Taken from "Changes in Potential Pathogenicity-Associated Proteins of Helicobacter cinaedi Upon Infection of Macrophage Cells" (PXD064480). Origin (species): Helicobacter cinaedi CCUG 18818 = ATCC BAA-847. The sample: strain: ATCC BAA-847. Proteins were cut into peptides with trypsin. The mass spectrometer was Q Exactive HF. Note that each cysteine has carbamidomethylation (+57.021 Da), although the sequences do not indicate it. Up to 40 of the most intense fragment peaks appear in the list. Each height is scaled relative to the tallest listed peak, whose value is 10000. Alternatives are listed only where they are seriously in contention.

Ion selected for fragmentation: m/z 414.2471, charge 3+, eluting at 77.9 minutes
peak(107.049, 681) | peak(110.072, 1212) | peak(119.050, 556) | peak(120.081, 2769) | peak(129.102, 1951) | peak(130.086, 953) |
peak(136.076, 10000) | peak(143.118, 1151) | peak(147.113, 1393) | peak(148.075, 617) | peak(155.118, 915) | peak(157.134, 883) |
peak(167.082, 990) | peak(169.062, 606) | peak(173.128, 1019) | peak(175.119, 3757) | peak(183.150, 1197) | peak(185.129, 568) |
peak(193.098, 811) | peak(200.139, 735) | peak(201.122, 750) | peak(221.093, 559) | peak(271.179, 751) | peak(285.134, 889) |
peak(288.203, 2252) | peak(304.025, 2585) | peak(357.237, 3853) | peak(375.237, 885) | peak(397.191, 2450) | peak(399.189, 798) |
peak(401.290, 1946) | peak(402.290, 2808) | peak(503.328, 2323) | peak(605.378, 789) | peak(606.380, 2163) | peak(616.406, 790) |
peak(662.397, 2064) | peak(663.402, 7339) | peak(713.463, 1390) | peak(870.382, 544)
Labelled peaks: y1 at 175.119, y3 at 375.237, y4 at 503.328, y5 at 616.406, y6 at 713.463, y6^2+ at 357.237, b2-H2O at 169.062
Leading candidate: EGIIDPLKVTR
Estimated confidence: 0.99
Mods: none | Molecular formula: C55H97N15O17 | Monoisotopic mass: 1239.7187 Da | Error: +0.6 ppm | Bond coverage: 5 of 10 | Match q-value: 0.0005